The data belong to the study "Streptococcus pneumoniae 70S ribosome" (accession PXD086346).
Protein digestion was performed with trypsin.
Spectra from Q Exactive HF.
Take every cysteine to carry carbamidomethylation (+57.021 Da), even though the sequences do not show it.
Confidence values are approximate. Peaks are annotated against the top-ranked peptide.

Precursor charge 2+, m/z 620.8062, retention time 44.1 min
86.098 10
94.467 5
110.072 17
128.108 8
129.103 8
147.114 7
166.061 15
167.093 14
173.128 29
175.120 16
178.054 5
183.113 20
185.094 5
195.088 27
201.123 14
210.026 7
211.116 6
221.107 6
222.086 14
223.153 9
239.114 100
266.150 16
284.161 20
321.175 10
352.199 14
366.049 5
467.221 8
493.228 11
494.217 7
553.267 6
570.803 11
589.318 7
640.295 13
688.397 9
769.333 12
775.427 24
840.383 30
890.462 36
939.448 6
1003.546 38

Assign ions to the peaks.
{"y1 +K": 147.11, "y3 +SS": 321.18, "y5 +GD": 493.23, "y6 +F": 640.30, "y7 +E": 769.33, "y8 +A": 840.38, "y9 +V": 939.45, "b2 +VT": 201.12, "y1-H2O": 129.10, "b2-H2O": 183.11, "b3-H2O": 284.16, "a2": 173.13}

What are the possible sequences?
VTTVAEFGDSSK (0.99)
Likely interfering peptide: THIDSVIATER, 2+, precursor 621.33. Ions: y1 175.12, b2 239.11, b3 352.20, y6 688.40, y8 890.46, y9 1003.55